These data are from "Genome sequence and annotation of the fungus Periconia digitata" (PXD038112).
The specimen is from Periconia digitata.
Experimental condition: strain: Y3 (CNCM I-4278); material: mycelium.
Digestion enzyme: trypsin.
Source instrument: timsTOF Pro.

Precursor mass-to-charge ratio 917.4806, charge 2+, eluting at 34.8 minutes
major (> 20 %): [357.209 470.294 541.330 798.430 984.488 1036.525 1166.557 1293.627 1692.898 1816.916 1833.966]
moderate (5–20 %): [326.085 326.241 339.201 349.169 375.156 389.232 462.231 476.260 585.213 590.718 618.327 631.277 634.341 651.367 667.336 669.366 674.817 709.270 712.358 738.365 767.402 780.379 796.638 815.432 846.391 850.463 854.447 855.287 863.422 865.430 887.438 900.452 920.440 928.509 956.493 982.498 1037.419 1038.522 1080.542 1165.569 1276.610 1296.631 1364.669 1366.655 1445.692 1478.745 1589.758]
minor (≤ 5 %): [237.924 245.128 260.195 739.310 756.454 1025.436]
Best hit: AATILAQEGELNFSELK - confident
Modifications: none
Theoretical neutral mass: 1832.9520 Da
Share of listed intensity explained: 39%
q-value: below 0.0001
Measured neutral mass: 1832.947 Da
Peak identities: 260.195 = y(2) | 339.201 = b(4)-H2O | 357.209 = b(4) | 389.232 = y(3) | 462.231 = internal LNFS | 470.294 = b(5) | 476.260 = y(4) | 541.330 = b(6) | 651.367 = b(7)-H2O | 798.430 = b(8) | 850.463 = y(7) | 956.493 = a(10) | 984.488 = b(10) | 1036.525 = y(9) | 1080.542 = b(11)-NH3 | 1165.569 = y(10) | 1276.610 = y(11)-NH3 | 1293.627 = y(11) | 1364.669 = y(12) | 1445.692 = b(14)